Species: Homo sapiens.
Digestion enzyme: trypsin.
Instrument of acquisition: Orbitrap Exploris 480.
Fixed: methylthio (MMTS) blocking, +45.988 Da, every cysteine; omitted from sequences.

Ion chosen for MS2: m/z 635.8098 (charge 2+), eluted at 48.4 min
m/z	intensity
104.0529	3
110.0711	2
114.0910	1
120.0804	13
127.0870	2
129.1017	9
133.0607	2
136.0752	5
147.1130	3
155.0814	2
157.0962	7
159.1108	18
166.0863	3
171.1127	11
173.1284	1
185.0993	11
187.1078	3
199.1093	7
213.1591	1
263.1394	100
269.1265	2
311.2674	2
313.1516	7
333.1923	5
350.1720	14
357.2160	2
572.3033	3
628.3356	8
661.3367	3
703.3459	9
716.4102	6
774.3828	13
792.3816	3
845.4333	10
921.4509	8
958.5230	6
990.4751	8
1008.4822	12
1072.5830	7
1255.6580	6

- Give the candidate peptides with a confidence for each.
  KVETNMAFSPF (secure)

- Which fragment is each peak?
  263.1394 [y2], 350.1720 [y3], 774.3828 [b7], 120.0804 [immonium F], 1008.4822 [b9], 703.3459 [b6], 990.4751 [b9-H2O], 921.4509 [b8], 572.3033 [b5], 104.0529 [immonium M], 166.0863 [y1], 357.2160 [b3]